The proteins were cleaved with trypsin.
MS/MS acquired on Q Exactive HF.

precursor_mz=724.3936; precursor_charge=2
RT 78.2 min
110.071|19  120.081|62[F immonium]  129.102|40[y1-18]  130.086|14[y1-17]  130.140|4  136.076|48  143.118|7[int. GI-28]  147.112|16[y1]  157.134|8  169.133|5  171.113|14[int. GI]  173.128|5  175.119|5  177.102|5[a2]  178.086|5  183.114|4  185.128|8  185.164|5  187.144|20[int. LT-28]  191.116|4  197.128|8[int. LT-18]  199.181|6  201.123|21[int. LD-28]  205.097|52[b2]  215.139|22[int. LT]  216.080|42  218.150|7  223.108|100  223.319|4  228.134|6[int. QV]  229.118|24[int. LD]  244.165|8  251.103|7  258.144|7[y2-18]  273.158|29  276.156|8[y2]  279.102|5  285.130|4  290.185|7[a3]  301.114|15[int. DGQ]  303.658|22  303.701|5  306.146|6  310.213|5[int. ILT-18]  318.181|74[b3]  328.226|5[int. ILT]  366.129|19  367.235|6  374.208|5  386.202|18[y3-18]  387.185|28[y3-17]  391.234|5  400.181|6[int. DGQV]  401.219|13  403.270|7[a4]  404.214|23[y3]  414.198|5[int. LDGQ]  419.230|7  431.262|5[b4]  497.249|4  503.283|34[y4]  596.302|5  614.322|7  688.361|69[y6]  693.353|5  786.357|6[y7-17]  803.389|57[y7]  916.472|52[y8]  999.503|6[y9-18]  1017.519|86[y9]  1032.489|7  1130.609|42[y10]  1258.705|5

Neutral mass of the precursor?
1446.773 Da [(m/z − 1.00728) × 2].

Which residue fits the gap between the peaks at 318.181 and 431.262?
Gap: 113.081 | Match: leucine or isoleucine (L/I) | Residue mass: 113.084

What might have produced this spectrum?
FGILTLDGQVQEK [0.99]